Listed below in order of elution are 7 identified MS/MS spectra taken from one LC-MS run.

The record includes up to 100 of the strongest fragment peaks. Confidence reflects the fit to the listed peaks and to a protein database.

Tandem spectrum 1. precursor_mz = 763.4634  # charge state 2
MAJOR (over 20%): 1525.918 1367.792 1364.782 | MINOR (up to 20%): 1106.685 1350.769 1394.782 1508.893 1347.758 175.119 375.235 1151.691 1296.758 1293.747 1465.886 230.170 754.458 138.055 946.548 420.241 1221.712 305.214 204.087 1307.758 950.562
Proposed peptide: (+304.21)-DK(+304.21)AVESLR
Reliability: 90%
Modifications: a TMTpro tag on the N-terminus and a TMTpro tag on K2 | Calculated monoisotopic mass: 1524.9121 Da | Cleavages seen: 3 of 7 | Order not fixed by the main ion series: K2-E5, S6-L7
Ion assignments:
175.119	y1
305.214	whole tag
375.235	y3
420.241	b1
754.458	p-H2O++
1106.685	y7
1151.691	b5
1525.918	p

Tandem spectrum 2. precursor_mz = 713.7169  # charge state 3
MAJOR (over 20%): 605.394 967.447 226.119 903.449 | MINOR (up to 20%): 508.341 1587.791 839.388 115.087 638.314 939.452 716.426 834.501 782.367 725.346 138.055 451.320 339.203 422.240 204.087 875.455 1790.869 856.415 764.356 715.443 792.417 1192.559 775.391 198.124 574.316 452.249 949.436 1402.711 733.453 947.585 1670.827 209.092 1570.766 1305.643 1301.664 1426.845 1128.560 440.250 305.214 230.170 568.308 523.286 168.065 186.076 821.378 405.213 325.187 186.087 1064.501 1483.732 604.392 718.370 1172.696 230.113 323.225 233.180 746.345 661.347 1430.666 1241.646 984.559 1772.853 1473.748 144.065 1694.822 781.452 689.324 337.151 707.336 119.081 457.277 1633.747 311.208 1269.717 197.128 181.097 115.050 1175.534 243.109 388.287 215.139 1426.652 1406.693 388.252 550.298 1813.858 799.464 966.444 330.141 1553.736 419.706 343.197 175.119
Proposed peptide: (+304.21)-M(+15.99)ADSGGQPQLTQPGK(+304.21)
Reliability: 99%
Modifications: a TMTpro tag on the N-terminus, oxidation on M1 and a TMTpro tag on K15 | Calculated monoisotopic mass: 2138.1287 Da | Cleavages seen: 14 of 14 | Order not fixed by the main ion series: none
Ion assignments:
115.050	GG internal
186.087	GQ internal
197.128	LT-H2O internal
198.124	QP-CO internal
215.139	LT internal
226.119	QP internal
230.113	TQ internal
243.109	GGQ internal
305.214	whole tag
325.187	QLT-H2O internal
330.141	SGGQ internal
339.203	PQL internal
343.197	QLT internal
440.250	PQLT internal
451.320	y1
452.249	b1
508.341	y2
523.286	b2
568.308	PQLTQ internal
574.316	b3-CH4SO
605.394	y3
638.314	b3
661.347	b4-CH4SO
707.336	b4-H2O
715.443	y4-H2O
716.426	y4-NH3
718.370	b5-CH4SO
725.346	b4
733.453	y4
764.356	b5-H2O
775.391	b6-CH4SO
782.367	b5
821.378	b6-H2O
834.501	y5
839.388	b6
903.449	b7-CH4SO
939.452	a7
947.585	y6
949.436	b7-H2O
967.447	b7
1064.501	b8
1128.560	b9-CH4SO
1172.696	y8
1175.534	b9-NH3
1192.559	b9
1241.646	b10-CH4SO
1305.643	b10
1406.693	b11
1670.827	b14-H2O

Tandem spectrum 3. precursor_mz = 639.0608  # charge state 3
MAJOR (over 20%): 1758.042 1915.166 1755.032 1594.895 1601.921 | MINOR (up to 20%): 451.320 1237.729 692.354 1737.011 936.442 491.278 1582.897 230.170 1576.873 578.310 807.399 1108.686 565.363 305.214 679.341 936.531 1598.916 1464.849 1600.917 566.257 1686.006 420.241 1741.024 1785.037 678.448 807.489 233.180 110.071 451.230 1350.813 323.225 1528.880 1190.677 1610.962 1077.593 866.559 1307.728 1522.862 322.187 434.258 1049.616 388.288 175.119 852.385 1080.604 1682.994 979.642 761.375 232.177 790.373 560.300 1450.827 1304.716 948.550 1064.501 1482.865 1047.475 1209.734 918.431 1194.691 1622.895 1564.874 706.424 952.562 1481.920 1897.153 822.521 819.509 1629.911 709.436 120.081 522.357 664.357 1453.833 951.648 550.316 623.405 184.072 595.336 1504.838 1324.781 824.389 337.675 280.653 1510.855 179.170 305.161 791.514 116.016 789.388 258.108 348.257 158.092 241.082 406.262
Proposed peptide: (+304.21)-EK(+304.21)IEELNK(+304.21)
Reliability: 90%
Modifications: a TMTpro tag on the N-terminus, a TMTpro tag on K2 and a TMTpro tag on K8 | Calculated monoisotopic mass: 1914.1608 Da | Cleavages seen: 7 of 7 | Order not fixed by the main ion series: none
Ion assignments:
305.214	whole tag
406.262	a1
434.258	b1
451.320	y1
565.363	y2
678.448	y3
807.489	y4
866.559	b2
936.531	y5
951.648	a3
979.642	b3
1049.616	y6
1108.686	b4
1209.734	a5
1237.729	b5
1350.813	b6
1464.849	b7
1481.920	y7
1915.166	p

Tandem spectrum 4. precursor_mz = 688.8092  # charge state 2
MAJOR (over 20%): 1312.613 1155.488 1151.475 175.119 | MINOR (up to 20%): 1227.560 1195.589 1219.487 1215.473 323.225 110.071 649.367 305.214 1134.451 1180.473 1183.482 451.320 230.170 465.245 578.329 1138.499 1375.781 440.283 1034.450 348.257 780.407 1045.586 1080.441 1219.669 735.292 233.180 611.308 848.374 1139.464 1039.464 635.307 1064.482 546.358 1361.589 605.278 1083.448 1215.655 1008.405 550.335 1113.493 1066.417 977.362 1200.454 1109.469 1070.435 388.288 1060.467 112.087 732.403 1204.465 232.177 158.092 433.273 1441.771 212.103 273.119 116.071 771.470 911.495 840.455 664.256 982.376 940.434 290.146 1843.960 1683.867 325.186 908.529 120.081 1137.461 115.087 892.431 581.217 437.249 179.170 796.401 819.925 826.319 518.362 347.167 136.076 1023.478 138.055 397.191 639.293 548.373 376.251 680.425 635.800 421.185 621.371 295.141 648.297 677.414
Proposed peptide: (+304.21)-C(+57.02)IAM(+15.99)C(+57.02)MDR
Reliability: 85%
Modifications: a TMTpro tag on the N-terminus, carbamidomethylation on C1, oxidation on M4 and carbamidomethylation on C5 | Calculated monoisotopic mass: 1375.6041 Da | Cleavages seen: 7 of 7 | Order not fixed by the main ion series: none
Ion assignments:
112.087	imm. R-NH3
158.092	y1-NH3
175.119	y1
273.119	y2-NH3
290.146	y2
305.214	whole tag
421.185	y3
437.249	a1
465.245	b1
550.335	a2
578.329	b2
581.217	y4
621.371	a3
649.367	b3
664.256	y5-CH4SO
732.403	b4-CH4SO
735.292	y6-CH4SO
796.401	b4
848.374	y7-CH4SO
892.431	b5-CH4SO
1023.478	b6-CH4SO
1138.499	b7-CH4SO

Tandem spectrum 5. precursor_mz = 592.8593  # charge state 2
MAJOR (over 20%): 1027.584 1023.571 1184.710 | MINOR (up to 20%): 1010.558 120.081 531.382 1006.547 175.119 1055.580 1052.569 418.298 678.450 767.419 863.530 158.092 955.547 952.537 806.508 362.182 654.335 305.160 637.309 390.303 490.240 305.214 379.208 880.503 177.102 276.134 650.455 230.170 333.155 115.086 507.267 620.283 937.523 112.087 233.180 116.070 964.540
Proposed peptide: (+304.21)-LLFQGFR
Reliability: 99%
Modifications: a TMTpro tag on the N-terminus | Calculated monoisotopic mass: 1183.7038 Da | Cleavages seen: 6 of 6 | Order not fixed by the main ion series: none
Ion assignments:
112.087	imm. R-NH3
120.081	imm. F
158.092	y1-NH3
175.119	y1
305.160	y2-NH3
305.214	whole tag
333.155	FQG internal
362.182	y3-NH3
379.208	y3
390.303	a1
418.298	b1
490.240	y4-NH3
507.267	y4
531.382	b2
637.309	y5-NH3
650.455	a3
654.335	y5
678.450	b3
767.419	y6
806.508	b4
863.530	b5
1184.710	p

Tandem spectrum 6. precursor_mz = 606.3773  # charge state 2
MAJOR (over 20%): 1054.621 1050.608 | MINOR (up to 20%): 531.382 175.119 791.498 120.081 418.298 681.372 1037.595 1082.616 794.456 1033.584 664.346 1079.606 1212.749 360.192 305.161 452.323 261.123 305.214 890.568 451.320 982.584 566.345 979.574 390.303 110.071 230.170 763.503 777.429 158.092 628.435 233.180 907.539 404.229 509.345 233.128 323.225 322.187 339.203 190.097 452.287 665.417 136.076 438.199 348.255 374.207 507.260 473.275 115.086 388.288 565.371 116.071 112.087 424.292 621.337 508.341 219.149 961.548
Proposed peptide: (+304.21)-ILPYVFR
Reliability: 99%
Modifications: a TMTpro tag on the N-terminus | Calculated monoisotopic mass: 1210.7399 Da | Cleavages seen: 6 of 6 | Order not fixed by the main ion series: none
Ion assignments:
112.087	imm. R-NH3
120.081	imm. F
136.076	imm. Y
158.092	y1-NH3
175.119	y1
305.161	y2-NH3
305.214	whole tag
322.187	y2
360.192	PYV internal
374.207	LPY internal
390.303	a1
404.229	y3-NH3
418.298	b1
473.275	LPYV internal
507.260	PYVF internal
531.382	b2
628.435	b3
664.346	y5-NH3
681.372	y5
763.503	a4
777.429	y6-NH3
791.498	b4
794.456	y6
890.568	b5

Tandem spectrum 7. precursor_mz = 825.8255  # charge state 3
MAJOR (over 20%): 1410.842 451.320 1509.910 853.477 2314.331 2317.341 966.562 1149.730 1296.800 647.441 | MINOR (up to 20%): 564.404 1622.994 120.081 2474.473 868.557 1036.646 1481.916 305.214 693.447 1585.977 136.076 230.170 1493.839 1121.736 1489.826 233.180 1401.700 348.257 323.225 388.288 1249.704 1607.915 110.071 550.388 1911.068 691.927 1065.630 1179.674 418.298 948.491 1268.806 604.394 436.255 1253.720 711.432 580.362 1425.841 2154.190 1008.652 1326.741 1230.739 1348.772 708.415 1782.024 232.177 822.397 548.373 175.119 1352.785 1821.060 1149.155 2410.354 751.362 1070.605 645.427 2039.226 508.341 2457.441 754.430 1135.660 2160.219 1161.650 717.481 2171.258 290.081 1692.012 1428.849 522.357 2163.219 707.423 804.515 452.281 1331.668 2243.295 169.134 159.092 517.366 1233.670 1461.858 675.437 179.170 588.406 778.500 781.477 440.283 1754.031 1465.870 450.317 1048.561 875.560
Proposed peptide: (+304.21)-MK(+304.21)PALFNVLC(+57.02)EIK(+304.21)
Reliability: 99%
Modifications: a TMTpro tag on the N-terminus, a TMTpro tag on K2, carbamidomethylation on C10 and a TMTpro tag on K13 | Calculated monoisotopic mass: 2474.4575 Da | Cleavages seen: 11 of 12 | Order not fixed by the main ion series: P3-A4
Ion assignments:
120.081	imm. F
290.081	C(+57.02)E internal
305.214	whole tag
436.255	b1
451.320	y1
564.404	y2
675.437	y3-H2O
693.447	y3
853.477	y4
868.557	b2
966.562	y5
1008.652	a4
1036.646	b4
1065.630	y6
1121.736	a5
1149.730	b5
1179.674	y7
1268.806	a6
1296.800	b6
1326.741	y8
1410.842	b7
1481.916	a8
1493.839	y10-NH3
1509.910	b8
1607.915	y11
1622.994	b9

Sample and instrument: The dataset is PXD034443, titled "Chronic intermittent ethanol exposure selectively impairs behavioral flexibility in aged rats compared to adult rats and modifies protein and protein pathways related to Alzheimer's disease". Sample: Rattus norvegicus. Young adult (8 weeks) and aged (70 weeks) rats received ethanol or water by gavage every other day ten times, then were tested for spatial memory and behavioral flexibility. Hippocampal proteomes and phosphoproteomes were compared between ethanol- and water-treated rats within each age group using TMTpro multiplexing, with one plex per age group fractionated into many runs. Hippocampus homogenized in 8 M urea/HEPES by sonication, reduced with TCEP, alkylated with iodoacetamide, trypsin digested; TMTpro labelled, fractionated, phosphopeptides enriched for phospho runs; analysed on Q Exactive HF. Sample conditions: material: hippocampus; time: aged (70 weeks old at start); tmt mix: ethanol gavage and water gavage rats; fraction: 2. enzyme=trypsin. Tandem mass spectra were obtained on Q Exactive HF.